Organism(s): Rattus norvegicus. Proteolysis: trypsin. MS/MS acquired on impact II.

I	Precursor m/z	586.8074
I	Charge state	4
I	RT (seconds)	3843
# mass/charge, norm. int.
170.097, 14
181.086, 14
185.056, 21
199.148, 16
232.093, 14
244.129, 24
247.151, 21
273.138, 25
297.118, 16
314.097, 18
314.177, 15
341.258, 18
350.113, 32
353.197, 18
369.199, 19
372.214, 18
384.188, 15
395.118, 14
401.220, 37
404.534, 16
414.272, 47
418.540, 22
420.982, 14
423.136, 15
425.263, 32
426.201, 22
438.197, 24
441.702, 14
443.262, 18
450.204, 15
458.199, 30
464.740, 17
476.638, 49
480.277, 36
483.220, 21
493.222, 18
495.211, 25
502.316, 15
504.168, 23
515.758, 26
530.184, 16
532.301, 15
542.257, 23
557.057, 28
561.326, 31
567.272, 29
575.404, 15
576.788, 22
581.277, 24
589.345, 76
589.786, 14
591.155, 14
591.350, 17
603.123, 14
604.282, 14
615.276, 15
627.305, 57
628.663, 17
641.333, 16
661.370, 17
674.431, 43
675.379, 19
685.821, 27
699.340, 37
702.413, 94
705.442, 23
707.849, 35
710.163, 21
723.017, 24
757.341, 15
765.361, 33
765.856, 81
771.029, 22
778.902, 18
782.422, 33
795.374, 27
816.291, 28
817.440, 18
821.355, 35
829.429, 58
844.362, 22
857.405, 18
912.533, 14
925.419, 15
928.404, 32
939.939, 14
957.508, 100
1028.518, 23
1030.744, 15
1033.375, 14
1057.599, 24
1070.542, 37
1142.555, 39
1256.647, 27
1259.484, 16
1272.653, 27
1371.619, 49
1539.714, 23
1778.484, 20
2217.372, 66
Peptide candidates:
1) KDVVFLIDGSQNAGAEFQHIR | 99%
Elemental formula: C104H162N30O32 | Bond coverage: 10 of 20 | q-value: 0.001 | Residues the ladder does not order: K1-D2, V3-F5, G9-Q11, G14-A15, E16-Q18, H19-R21
Peak assignments: 244.129 = b2, 425.263 = y3, 589.345 = b5, 627.305 = y11-NH3++, 699.340 = y13-NH3++, 702.413 = b6, 707.849 = y13++, 765.361 = y14++, 829.429 = y6, 912.533 = b8-H2O, 957.508 = y8, 1028.518 = y9, 1142.555 = y10